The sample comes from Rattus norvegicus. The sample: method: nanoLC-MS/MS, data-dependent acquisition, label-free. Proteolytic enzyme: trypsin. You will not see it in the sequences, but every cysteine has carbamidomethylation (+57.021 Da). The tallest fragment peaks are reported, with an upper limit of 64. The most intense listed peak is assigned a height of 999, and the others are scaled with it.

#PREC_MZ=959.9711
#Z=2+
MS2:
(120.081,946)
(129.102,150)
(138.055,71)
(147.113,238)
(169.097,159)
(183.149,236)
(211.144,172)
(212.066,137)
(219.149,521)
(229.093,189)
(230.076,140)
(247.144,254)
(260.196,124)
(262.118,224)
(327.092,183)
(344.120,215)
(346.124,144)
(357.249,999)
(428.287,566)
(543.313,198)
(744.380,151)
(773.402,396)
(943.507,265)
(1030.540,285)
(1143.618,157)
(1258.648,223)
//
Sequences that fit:
* VFNNDADLSGITEDAPLK, probability 0.99
Chemical formula: C83H131N21O31; Mass error: -2.3 ppm; Matched intensity: 93%; Cleavages seen: 11 of 17; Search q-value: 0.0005; Protein's organism: Rattus norvegicus; Measured neutral mass: 1917.928 Da; Order not shown by the fragments: V1-F2, N3-A6, G10-I11, T12-E13
Fragment ions:
120.081 imm. F
129.102 y1-H2O
147.113 y1
169.097 int AP
183.149 int PL-CO
211.144 int PL
219.149 a2
229.093 int NN
230.076 int ND
247.144 b2
260.196 y2
262.118 int FN
344.120 int NND
346.124 int TED
357.249 y3
428.287 y4
543.313 y5
773.402 y7
943.507 y9
1030.540 y10
1143.618 y11
1258.648 y12